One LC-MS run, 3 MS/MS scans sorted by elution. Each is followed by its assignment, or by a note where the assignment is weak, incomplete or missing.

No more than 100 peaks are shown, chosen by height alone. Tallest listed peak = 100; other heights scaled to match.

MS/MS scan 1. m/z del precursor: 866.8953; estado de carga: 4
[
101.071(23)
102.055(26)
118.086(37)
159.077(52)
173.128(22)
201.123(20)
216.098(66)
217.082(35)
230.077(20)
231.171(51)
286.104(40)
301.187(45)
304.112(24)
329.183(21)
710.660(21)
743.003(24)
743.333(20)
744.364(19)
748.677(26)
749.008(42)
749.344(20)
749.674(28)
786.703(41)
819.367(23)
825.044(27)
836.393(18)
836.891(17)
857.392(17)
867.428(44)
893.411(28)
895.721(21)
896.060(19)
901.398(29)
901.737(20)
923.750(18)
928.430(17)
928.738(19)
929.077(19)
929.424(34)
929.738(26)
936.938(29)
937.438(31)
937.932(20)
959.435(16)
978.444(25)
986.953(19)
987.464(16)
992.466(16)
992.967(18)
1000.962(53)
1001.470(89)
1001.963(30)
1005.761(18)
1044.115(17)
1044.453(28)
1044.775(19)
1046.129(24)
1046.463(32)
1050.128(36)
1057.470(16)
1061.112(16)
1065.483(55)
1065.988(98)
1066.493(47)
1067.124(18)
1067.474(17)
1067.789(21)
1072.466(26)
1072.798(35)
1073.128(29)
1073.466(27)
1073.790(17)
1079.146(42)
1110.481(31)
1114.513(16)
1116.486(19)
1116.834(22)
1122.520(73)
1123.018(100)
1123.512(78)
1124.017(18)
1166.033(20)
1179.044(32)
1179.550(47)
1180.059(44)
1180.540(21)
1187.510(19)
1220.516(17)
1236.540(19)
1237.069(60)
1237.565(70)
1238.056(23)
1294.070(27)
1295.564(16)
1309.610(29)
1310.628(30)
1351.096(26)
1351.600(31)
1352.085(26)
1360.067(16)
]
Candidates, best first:
* TGGIGDSRPPSFHPHAGGGSQENLDNDTETDSLV [almost certain]
Theoretical neutral mass: 3463.5512 Da
Matched intensity: 55%
Bond coverage: 17 of 33
What each peak is:
- 1123.018: b23^2+ isotope
- 1065.988: b22^2+ isotope
- 1001.470: b21^2+ isotope
- 1123.512: b23^2+ 2nd isotope
- 1122.520: b23^2+
- 216.098: b3
- 1065.483: b22^2+
- 1000.962: b21^2+
- 159.077: b2
- 231.171: y2
- 1066.493: b22^2+ 2nd isotope
- 1179.550: b24^2+ isotope
- 301.187: a4
- 1180.059: b24^2+ 2nd isotope
- 749.008: b23^3+ isotope
- 286.104: TDS-18 internal
- 118.086: y1
- 1046.463: y30^3+ isotope
- 1179.044: b24^2+
- 937.438: b20^2+ isotope
- 1351.600: b27^2+ isotope
- 1001.963: b21^2+ 2nd isotope
- 1309.610: b13
- 936.938: b20^2+
- 749.674: b23^3+ 3rd isotope
- 893.411: b19^2+
- 1352.085: y26-18^2+
- 748.677: b23^3+
- 1351.096: b27^2+
- 102.055: Imm-E
- 1046.129: y30^3+
- 304.112: TDS internal
- 101.071: Imm-Q
- 710.660: b22^3+
- 329.183: b4
- 937.932: b20^2+ 2nd isotope
- 749.344: b23^3+ 2nd isotope
- 1116.486: b33^3+
- 1236.540: b25^2+
- 744.364: b8
- 1124.017: b23^2+ 3rd isotope
- 836.393: b17^2+
- 928.430: b20-17^2+
- 836.891: b17^2+ isotope
- 1220.516: y23^2+

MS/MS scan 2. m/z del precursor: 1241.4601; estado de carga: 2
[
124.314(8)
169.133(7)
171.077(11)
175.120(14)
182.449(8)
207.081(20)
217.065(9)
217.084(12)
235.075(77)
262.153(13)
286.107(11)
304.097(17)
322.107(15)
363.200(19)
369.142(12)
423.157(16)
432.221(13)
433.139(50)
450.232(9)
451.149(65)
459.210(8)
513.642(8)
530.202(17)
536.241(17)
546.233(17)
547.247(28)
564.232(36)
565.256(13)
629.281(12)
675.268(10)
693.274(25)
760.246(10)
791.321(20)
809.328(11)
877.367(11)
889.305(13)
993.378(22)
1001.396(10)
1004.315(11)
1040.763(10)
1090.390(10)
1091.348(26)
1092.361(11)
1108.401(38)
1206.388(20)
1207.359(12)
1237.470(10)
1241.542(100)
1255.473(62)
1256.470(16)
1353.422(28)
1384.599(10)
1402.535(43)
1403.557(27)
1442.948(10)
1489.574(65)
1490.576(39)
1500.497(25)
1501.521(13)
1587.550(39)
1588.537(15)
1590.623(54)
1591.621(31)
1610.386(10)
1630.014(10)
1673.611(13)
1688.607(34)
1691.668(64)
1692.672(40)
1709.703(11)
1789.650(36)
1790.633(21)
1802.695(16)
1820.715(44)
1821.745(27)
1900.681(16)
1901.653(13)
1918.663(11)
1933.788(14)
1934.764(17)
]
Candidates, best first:
* M(+15.99)SSELETTSFFDSDEDDS(+79.97)TSR [highly likely]
Theoretical neutral mass: 2480.9051 Da
Matched intensity: 75%
Bond coverage: 18 of 20
What each peak is:
- 235.075: b2
- 1489.574: y13-98
- 451.149: b4
- 1691.668: y15-98
- 1255.473: y11-98
- 1590.623: y14-98
- 433.139: b4-18
- 1820.715: y16-98
- 1402.535: y12-98
- 1692.672: y15-98 isotope
- 1490.576: y13-98 isotope
- 1587.550: y13
- 1108.401: y10-98
- 1789.650: y15
- 564.232: b5
- 1688.607: y14
- 1591.621: y14-98 isotope
- 1353.422: y11
- 547.247: y5-98
- 1091.348: y9
- 693.274: b6
- 1500.497: y12
- 993.378: y9-98
- 791.321: y7-98
- 207.081: a2
- 1206.388: y10
- 363.200: y3
- 304.097: b3-18
- 546.233: b5-18
- 536.241: a5
- 530.202: y4
- 423.157: a4
- 1256.470: y11-98 isotope
- 1900.681: y16-18
- 322.107: b3
- 1933.788: y17-98
- 175.120: y1
- 889.305: y7
- 262.153: y2
- 1901.653: y16-17
- 432.221: y4-98
- 217.084: SE internal
- 629.281: b6-64
- 1004.315: y8
- 171.077: b2-64
- 877.367: b8-18
- 1918.663: y16
- 675.268: b6-18
- 760.246: y6
- 217.065: b2-18
- 459.210: SELE internal

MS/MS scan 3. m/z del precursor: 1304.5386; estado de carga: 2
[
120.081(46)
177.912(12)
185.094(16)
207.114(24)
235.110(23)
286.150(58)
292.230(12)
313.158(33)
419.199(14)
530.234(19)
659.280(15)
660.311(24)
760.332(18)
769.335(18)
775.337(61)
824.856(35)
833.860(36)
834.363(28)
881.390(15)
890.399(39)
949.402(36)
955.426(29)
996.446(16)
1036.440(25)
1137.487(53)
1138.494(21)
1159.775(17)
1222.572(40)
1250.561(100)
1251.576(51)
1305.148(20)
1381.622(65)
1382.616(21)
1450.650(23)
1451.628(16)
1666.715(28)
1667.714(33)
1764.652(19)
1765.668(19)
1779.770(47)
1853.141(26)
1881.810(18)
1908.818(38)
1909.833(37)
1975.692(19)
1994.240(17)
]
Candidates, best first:
* REPGGYDSSSTLMSS(+79.97)ELETTSFF [about even]
* REPGGYDSSSTLMS(+79.97)SELETTSFF [about even]
Positional isomers that this scan does not fully resolve.
What each peak is (best match):
- 1250.561: b12
- 1381.622: b13
- 775.337: b7
- 286.150: b2
- 1137.487: b11
- 1779.770: b17-98
- 120.081: Imm-F
- 1222.572: a12
- 890.399: b17-98^2+
- 1908.818: b18-98
- 1909.833: b18-98 isotope
- 833.860: b16-98^2+
- 949.402: b9
- 1667.714: b16-98 isotope
- 313.158: y2
- 955.426: y8-18
- 834.363: b16-98^2+ isotope
- 1666.715: b16-98
- 1036.440: b10
- 207.114: SF-28 internal
- 660.311: b6
- 1450.650: b14-18
- 235.110: SF internal
- 1138.494: b11 isotope
- 1382.616: b13 isotope
- 1764.652: b16
- 1765.668: b16 isotope
- 769.335: b15-98^2+
- 1451.628: b14-17

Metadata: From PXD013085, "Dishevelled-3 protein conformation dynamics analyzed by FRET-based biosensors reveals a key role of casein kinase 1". Sample source (organism): Homo sapiens. Recorded for this sample: strain: HEK293; material: immunoprecipitated FLAG-DVL3 gel band from cells; genotype: FLAG-DVL3 overexpression; extract: TiO2 phosphopeptide enrichment; method: nanoLC-MS/MS DDA HCD, 65 min gradient. The protein sample was treated with trypsin for digestion. How were the ions fragmented? By HCD.